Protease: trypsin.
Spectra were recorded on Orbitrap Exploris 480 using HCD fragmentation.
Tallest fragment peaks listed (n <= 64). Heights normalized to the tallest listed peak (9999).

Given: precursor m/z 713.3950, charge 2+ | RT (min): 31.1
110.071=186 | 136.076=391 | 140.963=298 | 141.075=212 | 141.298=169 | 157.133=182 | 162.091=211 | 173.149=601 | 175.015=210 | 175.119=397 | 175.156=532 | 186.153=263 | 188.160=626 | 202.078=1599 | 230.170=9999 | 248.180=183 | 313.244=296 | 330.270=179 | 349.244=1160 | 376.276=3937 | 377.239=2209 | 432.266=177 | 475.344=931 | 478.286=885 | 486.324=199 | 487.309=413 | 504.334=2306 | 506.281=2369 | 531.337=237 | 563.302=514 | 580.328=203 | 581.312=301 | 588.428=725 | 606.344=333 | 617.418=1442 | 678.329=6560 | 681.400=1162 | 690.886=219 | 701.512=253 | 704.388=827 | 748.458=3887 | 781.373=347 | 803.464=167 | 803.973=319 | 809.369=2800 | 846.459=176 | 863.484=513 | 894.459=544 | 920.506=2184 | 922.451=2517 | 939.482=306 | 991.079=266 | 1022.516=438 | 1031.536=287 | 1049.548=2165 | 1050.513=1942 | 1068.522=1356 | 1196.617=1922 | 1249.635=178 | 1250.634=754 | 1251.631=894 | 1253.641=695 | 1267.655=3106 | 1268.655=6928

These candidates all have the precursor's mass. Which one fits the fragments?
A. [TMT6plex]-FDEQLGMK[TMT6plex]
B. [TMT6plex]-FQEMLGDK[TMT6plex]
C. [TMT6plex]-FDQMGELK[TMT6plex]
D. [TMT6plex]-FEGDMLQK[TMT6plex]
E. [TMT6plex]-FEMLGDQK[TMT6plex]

D

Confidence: almost certain, 99%
Ion assignments:
376.28 y1 +K[TMT6plex]
504.33 y2 +Q
617.42 y3 +L
748.46 y4 +M
863.48 y5 +D
920.51 y6 +G
1049.55 y7 +E
377.24 b1 +[TMT6plex]-F
506.28 b2 +E
563.30 b3 +G
678.33 b4 +D
809.37 b5 +M
922.45 b6 +L
1050.51 b7 +Q
486.32 y2-H2O
487.31 y2-NH3
846.46 y5-NH3
1031.54 y7-H2O
349.24 a1
478.29 a2
781.37 a5
894.46 a6
1022.52 a7
704.39 precursor-H2O++
230.17 cleaved tag